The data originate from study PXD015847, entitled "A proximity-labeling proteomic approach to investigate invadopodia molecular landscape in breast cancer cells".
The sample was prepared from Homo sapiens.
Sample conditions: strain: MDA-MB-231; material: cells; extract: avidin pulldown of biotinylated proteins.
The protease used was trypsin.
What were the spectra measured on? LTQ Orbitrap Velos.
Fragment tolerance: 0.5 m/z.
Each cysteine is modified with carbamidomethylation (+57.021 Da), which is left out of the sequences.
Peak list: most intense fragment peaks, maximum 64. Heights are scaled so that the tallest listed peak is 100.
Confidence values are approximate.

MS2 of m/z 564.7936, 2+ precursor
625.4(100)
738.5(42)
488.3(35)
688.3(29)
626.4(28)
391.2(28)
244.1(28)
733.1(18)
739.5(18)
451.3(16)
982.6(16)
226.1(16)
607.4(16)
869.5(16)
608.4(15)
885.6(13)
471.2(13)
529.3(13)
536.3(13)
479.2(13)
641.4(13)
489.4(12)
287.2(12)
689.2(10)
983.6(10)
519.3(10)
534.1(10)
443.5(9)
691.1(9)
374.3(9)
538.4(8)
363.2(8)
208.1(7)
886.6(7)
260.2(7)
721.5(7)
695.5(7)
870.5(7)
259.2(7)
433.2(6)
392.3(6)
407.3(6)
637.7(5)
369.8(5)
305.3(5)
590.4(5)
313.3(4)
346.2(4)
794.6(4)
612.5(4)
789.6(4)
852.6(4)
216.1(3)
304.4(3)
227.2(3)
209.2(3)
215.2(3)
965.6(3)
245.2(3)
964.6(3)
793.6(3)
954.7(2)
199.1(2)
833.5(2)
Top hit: (fo)-SQFIHNNLK
Posterior probability: 85%
Competing matches: S(fo)QFIHNNLK (confidence 5%)
Same sequence; the site is what is uncertain.
Cleavages seen: 7 of 8; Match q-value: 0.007; Observed mass: 1127.573 Da
Peak annotations for the leading candidate: 216.1 a2, 226.1 b2-H2O, 244.1 b2, 260.2 y2, 313.3 y5 2+, 363.2 a3, 374.3 y3, 391.2 b3, 392.3 b3 isotope, 443.5 y7 2+, 488.3 y4, 489.4 y4 isotope, 625.4 y5, 626.4 y5 isotope, 641.4 b5, 721.5 y6-NH3, 738.5 y6, 739.5 y6 isotope, 869.5 b7, 870.5 b7 isotope, 885.6 y7, 886.6 y7 isotope, 964.6 b8-H2O, 965.6 b8-NH3, 982.6 b8, 983.6 b8 isotope